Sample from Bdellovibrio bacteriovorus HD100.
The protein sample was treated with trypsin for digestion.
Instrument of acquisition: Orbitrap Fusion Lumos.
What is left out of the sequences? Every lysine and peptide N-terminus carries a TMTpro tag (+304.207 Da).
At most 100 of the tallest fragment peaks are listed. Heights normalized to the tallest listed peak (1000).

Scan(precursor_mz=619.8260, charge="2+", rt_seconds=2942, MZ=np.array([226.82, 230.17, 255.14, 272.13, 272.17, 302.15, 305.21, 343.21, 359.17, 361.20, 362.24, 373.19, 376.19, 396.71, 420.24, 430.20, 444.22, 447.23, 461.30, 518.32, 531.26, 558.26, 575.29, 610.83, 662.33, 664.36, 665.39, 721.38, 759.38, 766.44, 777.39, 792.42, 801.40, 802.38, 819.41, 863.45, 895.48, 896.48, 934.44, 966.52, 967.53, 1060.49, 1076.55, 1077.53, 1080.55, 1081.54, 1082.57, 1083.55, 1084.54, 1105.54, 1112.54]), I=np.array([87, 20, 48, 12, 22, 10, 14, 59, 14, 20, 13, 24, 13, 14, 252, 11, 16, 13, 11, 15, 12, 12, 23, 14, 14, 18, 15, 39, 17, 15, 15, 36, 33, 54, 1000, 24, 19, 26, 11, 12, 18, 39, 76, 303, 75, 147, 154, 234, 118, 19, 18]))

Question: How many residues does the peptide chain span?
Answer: Length: 10 residues.

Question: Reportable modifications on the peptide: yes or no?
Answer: No modification to report.

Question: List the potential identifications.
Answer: DPFGAASGGR
Probability: 99%

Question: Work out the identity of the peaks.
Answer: 272.13 is y3-NH3; 302.15 is internal PFG; 305.21 is tag ion; 359.17 is y4-NH3; 373.19 is internal PFGA; 376.19 is y4; 420.24 is b1; 430.20 is y5-NH3; 444.22 is internal PFGAA; 447.23 is y5; 531.26 is internal PFGAAS; 558.26 is y7-NH3; 575.29 is y7; 610.83 is parent-H2O++; 664.36 is b3; 721.38 is b4; 792.42 is b5; 801.40 is y9-H2O; 802.38 is y9-NH3; 819.41 is y9; 863.45 is b6
Likely co-fragmented peptide: GVGFTEAPR (2+, m/z 619.34): 272.17 is y2; 343.21 is y3; 461.30 is b2; 518.32 is b3; 665.39 is b4; 766.44 is b5; 777.39 is y7; 895.48 is b6; 966.52 is b7